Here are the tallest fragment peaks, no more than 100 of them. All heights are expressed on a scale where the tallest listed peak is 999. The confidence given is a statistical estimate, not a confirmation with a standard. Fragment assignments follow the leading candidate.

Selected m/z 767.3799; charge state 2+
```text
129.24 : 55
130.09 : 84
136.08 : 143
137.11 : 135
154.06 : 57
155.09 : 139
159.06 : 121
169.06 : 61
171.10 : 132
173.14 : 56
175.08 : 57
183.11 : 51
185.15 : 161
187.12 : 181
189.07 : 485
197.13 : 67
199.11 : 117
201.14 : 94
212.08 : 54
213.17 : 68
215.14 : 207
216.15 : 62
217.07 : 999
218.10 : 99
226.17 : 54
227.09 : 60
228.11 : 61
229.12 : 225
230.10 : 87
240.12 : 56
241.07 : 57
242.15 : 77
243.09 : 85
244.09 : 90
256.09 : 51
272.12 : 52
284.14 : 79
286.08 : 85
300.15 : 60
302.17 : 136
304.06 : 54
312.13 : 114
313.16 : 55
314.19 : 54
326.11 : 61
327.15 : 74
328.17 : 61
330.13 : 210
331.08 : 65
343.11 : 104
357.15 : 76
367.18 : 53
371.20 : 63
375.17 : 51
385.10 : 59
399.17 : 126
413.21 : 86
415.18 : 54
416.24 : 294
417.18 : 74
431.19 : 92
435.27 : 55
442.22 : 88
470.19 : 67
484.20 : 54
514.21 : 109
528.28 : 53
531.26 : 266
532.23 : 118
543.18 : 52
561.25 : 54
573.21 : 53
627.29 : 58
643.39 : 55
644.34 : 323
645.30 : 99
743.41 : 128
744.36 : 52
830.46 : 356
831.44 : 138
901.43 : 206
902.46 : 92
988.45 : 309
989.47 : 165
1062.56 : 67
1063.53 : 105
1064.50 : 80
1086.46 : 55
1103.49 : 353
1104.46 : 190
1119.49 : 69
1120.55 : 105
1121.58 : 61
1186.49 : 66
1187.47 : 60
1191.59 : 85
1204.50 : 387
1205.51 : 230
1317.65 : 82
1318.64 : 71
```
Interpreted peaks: y1 +K[Label:13C(6)15N(2)] at 155.09, y3 +NF at 416.24, y4 +D at 531.26, y5 +L at 644.34, y6 +V at 743.41, y7 +S at 830.46, y8 +A at 901.43, y9 +S at 988.45, y10 +D at 1103.49, y11 +T at 1204.50, y12 +L at 1317.65, b2 +SE at 217.07, b3 +L at 330.13, b4 +T at 431.19, y2-H2O at 284.14, y3-NH3 at 399.17, y4-NH3 at 514.21, y5-NH3 at 627.29, y8-H2O^2+ at 442.22, y10-NH3 at 1086.46, y11-H2O at 1186.49, b2-H2O at 199.11, b3-H2O at 312.13, b4-H2O at 413.21, b5-H2O at 528.28, a2 at 189.07, y2 or a3 at 302.17, y3 iso1 at 417.18, y4 iso1 at 532.23, y5 iso1 at 645.30, y6 iso1 at 744.36, y7 iso1 at 831.44, y8 iso1 at 902.46, y9 iso1 at 989.47, y10 iso1 at 1104.46, y11 iso1 at 1205.51, y12 iso1 at 1318.64
Candidate: SELTDSASVLDNFK[Label:13C(6)15N(2)]
Posterior probability: 99%
Elemental formula: C59[13C]6H104N14[15N]2O26
Mass error: +0.2 ppm
Intensity explained: 58%
From protein: Striatin (STRN, O43815)
Residues: 222-235
Neutral mass: 1532.745 Da
Order not shown by the fragments: S1-E2, N12-F13

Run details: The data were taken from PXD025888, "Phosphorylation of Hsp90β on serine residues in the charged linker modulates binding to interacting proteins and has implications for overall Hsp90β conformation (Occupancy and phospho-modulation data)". The sample was taken from Homo sapiens. MS/MS acquired on Orbitrap Fusion. MS2 resolution: low (0.5 m/z tolerance).